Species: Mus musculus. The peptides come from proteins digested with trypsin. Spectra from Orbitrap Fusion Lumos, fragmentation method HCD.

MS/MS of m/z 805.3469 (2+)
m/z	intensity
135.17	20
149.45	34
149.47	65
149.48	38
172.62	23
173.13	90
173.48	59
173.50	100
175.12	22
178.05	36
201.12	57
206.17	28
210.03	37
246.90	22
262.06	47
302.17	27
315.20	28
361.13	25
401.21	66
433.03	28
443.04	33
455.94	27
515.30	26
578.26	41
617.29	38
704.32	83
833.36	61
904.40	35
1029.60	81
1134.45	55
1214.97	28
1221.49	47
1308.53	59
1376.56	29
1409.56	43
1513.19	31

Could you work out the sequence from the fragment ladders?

The precursor is at m/z 805.3469, its charge is 2+, and its neutral mass is 1608.679 Da.

The y ions, taken from the C-terminus, build up from water plus a proton (19.018):
y1 175.12: +156.10 = R
y3 401.21: +226.09 = maybe E + P; order not shown
y5 617.29: +216.08 = maybe D + T, or E + S; order not shown
y6 704.32: +87.03 = S
y7 833.36: +129.04 = E
y8 904.40: +71.04 = A
y10 1134.45: +230.05 = maybe D + D
y11 1221.49: +87.04 = S
y12 1308.53: +87.04 = S
y13 1409.56: +101.03 = T
From the last y ion to the intact peptide (MH+): 200.13 = maybe L/I + S, or T + V; order not shown

b series from the N-terminal end, starting value H+ (1.007):
b2 201.12: +200.11 = maybe L/I + S, or T + V; order not shown
b3 302.17: +101.05 = T

From these steps alone: [200.11]TSS[230.05]AES[216.08][226.09]R.

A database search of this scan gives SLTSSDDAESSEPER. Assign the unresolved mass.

SL weighs 200.116, for the gap of 200.11.
DD weighs 230.054, for the gap of 230.05.
SE weighs 216.075, for the gap of 216.08.
PE weighs 226.095, for the gap of 226.09.
Peptide mass: 1608.675 Da (calculated).

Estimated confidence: 0.99
Peak annotations: a2 173.13, y1 175.12, b2 201.12, b3 302.17, y3 401.21, y5 617.29, y6 704.32, y7 833.36, y8 904.40, y10 1134.45, y11 1221.49, y12 1308.53, y13 1409.56